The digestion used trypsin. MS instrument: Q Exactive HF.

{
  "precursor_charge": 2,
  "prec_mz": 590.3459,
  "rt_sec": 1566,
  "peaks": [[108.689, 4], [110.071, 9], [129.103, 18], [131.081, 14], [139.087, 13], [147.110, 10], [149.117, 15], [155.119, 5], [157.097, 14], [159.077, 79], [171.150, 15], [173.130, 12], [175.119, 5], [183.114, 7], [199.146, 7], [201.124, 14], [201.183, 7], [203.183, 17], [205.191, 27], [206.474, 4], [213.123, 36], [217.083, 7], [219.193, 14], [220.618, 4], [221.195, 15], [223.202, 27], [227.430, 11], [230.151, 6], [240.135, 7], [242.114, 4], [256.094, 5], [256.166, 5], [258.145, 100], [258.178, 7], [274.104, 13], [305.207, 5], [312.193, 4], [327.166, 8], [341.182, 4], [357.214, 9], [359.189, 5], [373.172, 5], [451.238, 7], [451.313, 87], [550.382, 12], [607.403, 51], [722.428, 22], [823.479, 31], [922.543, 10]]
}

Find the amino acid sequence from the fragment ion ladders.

With m/z 590.3459 and charge 2+, the precursor has a neutral mass of 1178.677 Da.

The y ions, taken from the C-terminus, build up from water plus a proton (19.018):
y1 451.313: +432.295 = K(+304.21)
y2 550.382: +99.069 = V
y3 607.403: +57.021 = G
y4 722.428: +115.025 = D
y5 823.479: +101.051 = T
y6 922.543: +99.064 = V
MH+ - last y ion: 257.14 = a gap, perhaps R + T

b ions, from the N-terminus, starting at a proton (1.007):
b2 159.077: +158.070 = a gap, perhaps A + S, or G + T
b3 258.145: +99.068 = V
b4 357.214: +99.069 = V

So far the sequence reads [158.070 Da]VVTDGVK(itraq8), with masses in place of the unread parts.

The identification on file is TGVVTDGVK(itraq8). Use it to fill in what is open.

TG accounts for the 158.070 gap (calc. 158.069).
Peptide mass: 1178.681 Da (calculated).

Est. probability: 99%
Fragment annotation:
129.103: int. GV-CO
131.081: a2
157.097: int. GV
159.077: b2
230.151: a3
240.135: b3-H2O
256.166: int. GVV
258.145: b3
357.214: b4
373.172: int. VTDG
451.313: y1
550.382: y2
607.403: y3
722.428: y4
823.479: y5
922.543: y6